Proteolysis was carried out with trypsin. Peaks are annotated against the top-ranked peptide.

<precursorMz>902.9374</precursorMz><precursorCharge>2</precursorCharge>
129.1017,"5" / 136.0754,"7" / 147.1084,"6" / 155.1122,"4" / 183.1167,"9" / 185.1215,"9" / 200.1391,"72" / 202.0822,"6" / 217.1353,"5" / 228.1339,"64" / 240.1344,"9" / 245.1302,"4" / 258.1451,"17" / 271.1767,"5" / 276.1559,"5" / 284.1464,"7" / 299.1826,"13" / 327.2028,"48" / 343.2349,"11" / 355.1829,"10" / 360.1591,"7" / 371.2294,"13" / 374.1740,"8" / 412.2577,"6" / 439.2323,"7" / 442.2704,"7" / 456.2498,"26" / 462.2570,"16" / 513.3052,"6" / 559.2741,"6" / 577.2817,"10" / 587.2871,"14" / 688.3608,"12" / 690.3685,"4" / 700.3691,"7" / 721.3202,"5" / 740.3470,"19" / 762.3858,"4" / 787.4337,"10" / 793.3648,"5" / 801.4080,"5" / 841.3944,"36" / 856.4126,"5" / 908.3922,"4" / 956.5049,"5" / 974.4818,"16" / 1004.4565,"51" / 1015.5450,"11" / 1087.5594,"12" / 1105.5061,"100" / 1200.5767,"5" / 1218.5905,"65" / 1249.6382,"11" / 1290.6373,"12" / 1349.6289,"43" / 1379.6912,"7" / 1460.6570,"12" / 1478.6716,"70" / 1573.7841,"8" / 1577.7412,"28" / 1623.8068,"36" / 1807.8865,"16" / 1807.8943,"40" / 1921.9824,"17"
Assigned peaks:
m/z 276.1559: y2
m/z 462.2570: y4
m/z 577.2817: y5
m/z 740.3470: y6
m/z 841.3944: y7
m/z 1004.4565: y8
m/z 1105.5061: y9
m/z 1218.5905: y10
m/z 1349.6289: y11
m/z 1478.6716: y12
m/z 1577.7412: y13
m/z 228.1339: b2
m/z 327.2028: b3
m/z 456.2498: b4
m/z 587.2871: b5
m/z 700.3691: b6
m/z 129.1017: y1-H2O
m/z 258.1451: y2-H2O
m/z 559.2741: y5-H2O
m/z 1200.5767: y10-H2O
m/z 1460.6570: y12-H2O
m/z 200.1391: a2
m/z 217.1353: internal-ML-CO
m/z 245.1302: internal-ML
m/z 360.1591: internal-VEM
m/z 374.1740: internal-EML
m/z 136.0754: Imm-Y
Candidate sequences:
  NLVEMLTYTYDSVEK [0.99]
Modified residues: none | Calculated monoisotopic mass: 1803.8601 Da | Precursor error: +0.1 ppm | Bonds covered: 11 of 14 | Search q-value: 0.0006 | Observed mass: 1803.860 Da | Residues the ladder does not order: N1-L2, S12-V13, E14-K15